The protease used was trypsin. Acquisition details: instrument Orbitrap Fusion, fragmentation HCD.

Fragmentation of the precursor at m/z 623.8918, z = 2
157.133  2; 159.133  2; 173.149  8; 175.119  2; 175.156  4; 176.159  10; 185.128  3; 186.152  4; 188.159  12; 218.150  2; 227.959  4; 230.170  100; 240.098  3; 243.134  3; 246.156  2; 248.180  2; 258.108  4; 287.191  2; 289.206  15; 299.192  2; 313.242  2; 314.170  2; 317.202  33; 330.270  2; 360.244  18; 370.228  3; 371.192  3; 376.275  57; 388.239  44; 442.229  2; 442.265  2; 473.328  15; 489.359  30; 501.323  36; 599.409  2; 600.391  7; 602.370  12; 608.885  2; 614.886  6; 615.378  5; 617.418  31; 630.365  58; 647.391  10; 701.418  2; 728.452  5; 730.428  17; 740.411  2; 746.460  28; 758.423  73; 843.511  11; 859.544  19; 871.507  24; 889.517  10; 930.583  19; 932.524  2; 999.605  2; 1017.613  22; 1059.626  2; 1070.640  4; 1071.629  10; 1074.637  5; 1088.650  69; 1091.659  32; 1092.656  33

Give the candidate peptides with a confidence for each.
[TMT6plex]-SALEQIK[TMT6plex]
How sure: 0.99
Close rivals: none

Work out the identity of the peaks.
230.170,cleaved tag
758.423,b5
630.365,b4
376.275,y1
388.239,b2
501.323,b3
317.202,b1
617.418,y3
489.359,y2
746.460,y4
871.507,b6
930.583,y6
859.544,y5
360.244,a2
730.428,a5
289.206,a1
473.328,a3
602.370,a4
843.511,a6
600.391,y3-17
614.886,precursor-18^2+
728.452,y4-18
615.378,precursor-17^2+
258.108,EQ internal
370.228,b2-18
243.134,LE internal
371.192,LEQ internal
185.128,AL internal
240.098,EQ-18 internal
740.411,b5-18
599.409,y3-18
157.133,AL-28 internal
442.229,ALEQ internal
314.170,ALE internal

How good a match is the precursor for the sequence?
Expected m/z 623.8922; deviation -0.6 ppm.

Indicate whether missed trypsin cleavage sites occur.
No missed sites.

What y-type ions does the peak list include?
y1, y2, y3, y4, y5 and y6.